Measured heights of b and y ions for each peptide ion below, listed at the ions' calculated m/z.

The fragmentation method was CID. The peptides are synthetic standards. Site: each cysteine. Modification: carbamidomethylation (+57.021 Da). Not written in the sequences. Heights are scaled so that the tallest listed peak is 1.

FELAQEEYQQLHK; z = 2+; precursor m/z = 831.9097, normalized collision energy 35
(277.12 | 0.21) b2
(284.17 | 0.10) y2
(390.20 | 0.20) b3
(397.26 | 0.10) y3
(461.24 | 0.12) b4
(473.24 | 0.02) y7 2+
(525.31 | 0.18) y4
(537.76 | 0.01) y8 2+
(589.30 | 0.08) b5
(601.79 | 0.11) y9 2+
(637.31 | 0.42) y10 2+
(653.37 | 0.21) y5
(693.85 | 1.00) y11 2+
(718.34 | 0.13) b6
(758.86 | 0.24) b12 2+
(816.44 | 0.51) y6
(847.38 | 0.09) b7
(945.48 | 0.53) y7
(1010.45 | 0.10) b8
(1074.52 | 0.83) y8
(1138.51 | 0.09) b9
(1202.58 | 0.53) y9
(1266.56 | 0.12) b10
(1273.62 | 0.35) y10
(1379.65 | 0.19) b11
(1386.70 | 0.10) y11
(1516.71 | 0.14) b12

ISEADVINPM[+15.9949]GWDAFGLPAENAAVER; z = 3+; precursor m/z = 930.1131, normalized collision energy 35
(304.16 | 0.02) y2
(403.23 | 0.03) y3
(474.27 | 0.02) y4
(478.74 | 0.16) y9 2+
(516.23 | 0.02) b5
(535.29 | 0.03) y10 2+
(545.30 | 0.02) y5
(563.80 | 0.02) y11 2+
(615.30 | 0.06) b6
(637.33 | 0.04) y12 2+
(659.35 | 0.04) y6
(672.85 | 0.02) y13 2+
(728.38 | 0.18) b7
(730.36 | 0.05) y14 2+
(788.39 | 0.08) y7
(823.40 | 0.03) y15 2+
(842.43 | 0.22) b8
(851.91 | 0.07) y16 2+
(859.43 | 0.07) y8
(939.48 | 0.03) b9
(956.48 | 1.00) y9
(973.96 | 0.40) y18 2+
(1030.98 | 0.22) y19 2+
(1069.56 | 0.05) y10
(1086.51 | 0.04) b10
(1087.52 | 0.07) y20 2+
(1126.59 | 0.12) y11
(1137.05 | 0.03) y21 2+
(1143.54 | 0.02) b11
(1194.57 | 0.06) y22 2+
(1230.09 | 0.03) y23 2+
(1273.65 | 0.05) y12
(1294.61 | 0.02) y24 2+
(1329.61 | 0.05) b12
(1444.64 | 0.02) b13
(1515.68 | 0.03) b14
(1662.75 | 0.01) b15
(1719.77 | 0.04) b16
(1832.85 | 0.07) b17

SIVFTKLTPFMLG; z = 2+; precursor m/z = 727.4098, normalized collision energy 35
(300.19 | 0.03) b3
(320.16 | 0.02) y3
(447.26 | 0.02) b4
(548.31 | 0.04) b5
(564.29 | 0.86) y5
(567.83 | 0.02) b10 2+
(627.35 | 0.07) y11 2+
(633.35 | 0.32) b11 2+
(665.33 | 0.18) y6
(676.40 | 0.08) b6
(689.89 | 0.66) b12 2+
(778.42 | 0.03) y7
(789.49 | 0.16) b7
(890.53 | 1.00) b8
(906.51 | 0.04) y8
(1007.56 | 0.05) y9
(1134.66 | 0.04) b10
(1154.63 | 0.07) y10
(1253.70 | 0.03) y11
(1265.70 | 0.10) b11

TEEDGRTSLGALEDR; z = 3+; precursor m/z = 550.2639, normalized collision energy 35
(231.10 | 0.11) b2
(266.64 | 0.01) y4 2+
(290.15 | 0.02) y2
(360.14 | 0.02) b3
(387.21 | 0.01) y7 2+
(419.19 | 0.09) y3
(438.69 | 0.03) b8 2+
(475.17 | 0.01) b4
(481.25 | 0.04) y9 2+
(495.23 | 0.08) b9 2+
(523.74 | 0.04) b10 2+
(532.19 | 0.12) b5
(559.30 | 0.02) y10 2+
(587.81 | 0.10) y11 2+
(603.31 | 0.04) y5
(615.80 | 0.07) b12 2+
(645.33 | 0.09) y12 2+
(660.33 | 0.19) y6
(680.32 | 0.02) b13 2+
(709.85 | 1.00) y13 2+
(737.84 | 0.02) b14 2+
(773.42 | 0.03) y7
(774.37 | 0.04) y14 2+
(876.37 | 0.02) b8
(989.45 | 0.01) b9